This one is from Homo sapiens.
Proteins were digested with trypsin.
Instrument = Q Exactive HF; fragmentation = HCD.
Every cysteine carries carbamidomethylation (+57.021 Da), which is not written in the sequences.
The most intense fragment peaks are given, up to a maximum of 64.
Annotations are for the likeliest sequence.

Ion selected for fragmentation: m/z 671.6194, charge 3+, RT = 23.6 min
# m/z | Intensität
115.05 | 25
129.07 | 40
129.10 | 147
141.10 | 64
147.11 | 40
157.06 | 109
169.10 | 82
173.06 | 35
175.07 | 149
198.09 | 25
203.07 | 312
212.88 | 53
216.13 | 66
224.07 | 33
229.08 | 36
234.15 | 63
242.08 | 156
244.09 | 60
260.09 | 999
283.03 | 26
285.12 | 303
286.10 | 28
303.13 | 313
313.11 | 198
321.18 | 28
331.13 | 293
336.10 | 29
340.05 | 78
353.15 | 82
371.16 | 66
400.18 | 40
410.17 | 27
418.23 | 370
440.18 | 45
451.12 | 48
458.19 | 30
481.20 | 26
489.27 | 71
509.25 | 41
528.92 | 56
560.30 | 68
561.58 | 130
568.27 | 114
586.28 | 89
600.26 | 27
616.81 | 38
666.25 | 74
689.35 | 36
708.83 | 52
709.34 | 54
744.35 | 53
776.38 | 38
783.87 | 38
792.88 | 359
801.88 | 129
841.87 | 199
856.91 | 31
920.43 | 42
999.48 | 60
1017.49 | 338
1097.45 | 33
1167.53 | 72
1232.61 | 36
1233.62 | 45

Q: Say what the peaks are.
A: {"y1 +K": 147.11, "y2 +S": 234.15, "y3 +S": 321.18, "y4 +P": 418.23, "y5 +A": 489.27, "y6 +A": 560.30, "y7 +E": 689.35, "y8 +S": 776.38, "y10 +GS": 920.43, "y11 +P": 1017.49, "y11 2+": 509.25, "y13 +SK": 1232.61, "y13 2+": 616.81, "y17 2+": 841.87, "b2 +SD": 203.07, "b3 +G": 260.09, "b4 +A": 331.13, "y1-H2O": 129.10, "y2-H2O": 216.13, "y11-H2O": 999.48, "y15-H3PO4 2+": 708.83, "y16-H3PO4 2+": 744.35, "y17-H3PO4 2+": 792.88, "y19-H3PO4 2+": 856.91, "b3-H2O": 242.08, "b4-H2O": 313.11, "b5-H2O": 410.17, "b6-H2O": 481.20, "a2": 175.07, "a4": 303.13, "int(GA)": 129.07, "int(AP-CO)": 141.10, "int(AP)": 169.10, "int(DG)": 173.06, "int(DGA)": 244.09, "int(S[+79.9663]D)": 283.03, "int(PAS[+79.9663])": 336.10, "int(PAS[+79.9663]D)": 451.12, "int(PGSSE)": 458.19, "int(PAS[+79.9663]DSK)": 666.25, "y15-H3PO4 2+ M+1": 709.34, "y13 M+1": 1233.62}

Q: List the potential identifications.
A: SDGAPAS[+79.9663]DSKPGSSEAAPSSK
Confidence in the match: 95%

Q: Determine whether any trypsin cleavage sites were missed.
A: No site was missed.

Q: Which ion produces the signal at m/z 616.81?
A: The ion y13 2+ gives the peak at m/z 616.81; it corresponds to the last 13 residues (SKPGSSEAAPSSK), charge 2+.

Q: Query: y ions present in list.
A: y1, y2, y3, y4, y5, y6, y7, y8, y10, y11, y13 and y17.